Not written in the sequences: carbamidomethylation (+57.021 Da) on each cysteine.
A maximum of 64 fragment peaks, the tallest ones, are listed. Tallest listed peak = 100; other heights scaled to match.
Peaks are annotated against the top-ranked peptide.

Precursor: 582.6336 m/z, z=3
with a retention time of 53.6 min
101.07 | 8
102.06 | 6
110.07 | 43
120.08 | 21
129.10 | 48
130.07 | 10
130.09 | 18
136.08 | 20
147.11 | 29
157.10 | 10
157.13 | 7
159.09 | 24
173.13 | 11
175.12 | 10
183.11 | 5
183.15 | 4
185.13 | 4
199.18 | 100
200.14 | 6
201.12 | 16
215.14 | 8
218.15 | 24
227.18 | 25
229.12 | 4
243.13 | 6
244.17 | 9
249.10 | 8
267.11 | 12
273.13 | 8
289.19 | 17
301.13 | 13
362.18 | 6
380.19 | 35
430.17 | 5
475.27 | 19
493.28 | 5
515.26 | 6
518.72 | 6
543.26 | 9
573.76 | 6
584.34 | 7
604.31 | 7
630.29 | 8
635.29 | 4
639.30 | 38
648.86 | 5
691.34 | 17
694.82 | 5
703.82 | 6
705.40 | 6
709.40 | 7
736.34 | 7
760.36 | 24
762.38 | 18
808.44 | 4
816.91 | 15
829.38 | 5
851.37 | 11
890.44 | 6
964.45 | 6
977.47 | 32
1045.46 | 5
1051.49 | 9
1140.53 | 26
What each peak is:
m/z 101.07: Q immonium
m/z 102.06: E immonium
m/z 110.07: H immonium
m/z 129.10: y(1)-H2O
m/z 130.09: y(1)-NH3
m/z 136.08: Y immonium
m/z 147.11: y(1)
m/z 159.09: W immonium
m/z 199.18: a(2)
m/z 200.14: y(2)-H2O
m/z 201.12: y(2)-NH3
m/z 215.14: internal LE-CO
m/z 218.15: y(2)
m/z 227.18: b(2)
m/z 243.13: internal LE
m/z 249.10: internal EH-H2O
m/z 267.11: internal EH
m/z 273.13: internal HY-CO
m/z 289.19: y(3)
m/z 301.13: internal HY
m/z 362.18: internal LEH-H2O
m/z 380.19: internal LEH
m/z 430.17: internal EHY
m/z 475.27: y(4)
m/z 493.28: internal ILEH
m/z 543.26: internal LEHY
m/z 604.31: y(5)
m/z 630.29: y(11)-H2O^2
m/z 639.30: y(11)^2
m/z 691.34: y(6)
m/z 694.82: y(12)-H2O^2
m/z 703.82: y(12)^2
m/z 760.36: y(13)^2
m/z 762.38: y(7)
m/z 816.91: y(14)^2
m/z 890.44: y(8)
m/z 977.47: y(9)
m/z 1140.53: y(10)
Putative IDs:
  IILEHYSQASEWAAK [99%]
PTMs: none
Chemical formula: C80H120N20O24
Monoisotopic mass: 1744.8784 Da
Error: +0.3 ppm
Share of listed intensity explained: 79%
Backbone bonds with an ion: 14 of 14
Source protein: Glucosamine-6-phosphate deaminase 1 (GNPDA1, P46926)
Residues: 4-18
Species: Homo sapiens

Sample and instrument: The origin of the sample is Homo sapiens. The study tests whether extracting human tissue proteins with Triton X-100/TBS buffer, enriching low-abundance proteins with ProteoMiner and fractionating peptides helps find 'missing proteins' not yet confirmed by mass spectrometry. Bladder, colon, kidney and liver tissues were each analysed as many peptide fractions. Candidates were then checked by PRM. Sample details: material: bladder tissue; method: LC-MS/MS, Q Exactive HF. Tandem mass spectra were obtained by HCD.